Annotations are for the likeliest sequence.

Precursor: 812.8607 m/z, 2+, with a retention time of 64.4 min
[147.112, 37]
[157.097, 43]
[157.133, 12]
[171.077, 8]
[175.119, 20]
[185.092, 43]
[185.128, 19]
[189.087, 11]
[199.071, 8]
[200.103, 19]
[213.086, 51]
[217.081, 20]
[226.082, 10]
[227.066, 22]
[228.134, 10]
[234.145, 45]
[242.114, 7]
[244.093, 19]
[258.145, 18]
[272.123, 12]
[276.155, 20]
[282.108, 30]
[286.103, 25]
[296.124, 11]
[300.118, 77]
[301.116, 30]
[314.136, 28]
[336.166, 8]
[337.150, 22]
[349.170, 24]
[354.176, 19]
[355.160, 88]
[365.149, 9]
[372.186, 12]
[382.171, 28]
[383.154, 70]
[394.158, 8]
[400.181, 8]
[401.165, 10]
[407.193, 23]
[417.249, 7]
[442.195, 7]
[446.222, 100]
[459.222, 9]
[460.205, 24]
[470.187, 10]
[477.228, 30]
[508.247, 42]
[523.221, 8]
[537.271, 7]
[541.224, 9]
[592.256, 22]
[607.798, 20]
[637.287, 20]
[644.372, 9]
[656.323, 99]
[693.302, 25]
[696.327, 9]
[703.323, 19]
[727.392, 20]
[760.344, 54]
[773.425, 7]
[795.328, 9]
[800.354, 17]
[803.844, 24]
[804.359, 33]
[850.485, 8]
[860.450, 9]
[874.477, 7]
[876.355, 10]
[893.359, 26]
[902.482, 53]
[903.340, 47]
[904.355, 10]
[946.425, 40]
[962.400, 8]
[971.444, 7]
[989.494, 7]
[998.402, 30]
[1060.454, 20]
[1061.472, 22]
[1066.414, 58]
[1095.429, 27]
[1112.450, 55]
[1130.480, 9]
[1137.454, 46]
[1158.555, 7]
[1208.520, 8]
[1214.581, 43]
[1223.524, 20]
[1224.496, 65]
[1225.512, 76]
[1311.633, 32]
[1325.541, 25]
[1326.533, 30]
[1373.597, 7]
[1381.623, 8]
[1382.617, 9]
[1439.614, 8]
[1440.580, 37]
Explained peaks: 446.222 is y4, 760.344 is y8, 946.425 is y9, 147.112 is y1, 1440.580 is y13, 803.844 is precursor-H2O++, 349.170 is y3, 703.323 is y7, 185.128 is b2, 157.133 is a2
Interpretation: LASEYN[+0.9840]WGGAEPSDK 0.45; none of these 0.55
Precursor neutral mass: 1623.707 Da

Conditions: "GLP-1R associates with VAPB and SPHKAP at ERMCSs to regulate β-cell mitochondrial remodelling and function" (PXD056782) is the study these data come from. The sample under study is from Rattus norvegicus. Sample details: material: beta cell line (insulinoma cells); extract: anti-FLAG co-immunoprecipitate, on-bead tryptic digest. Proteolytic enzyme: trypsin. Measured on Q Exactive (HCD).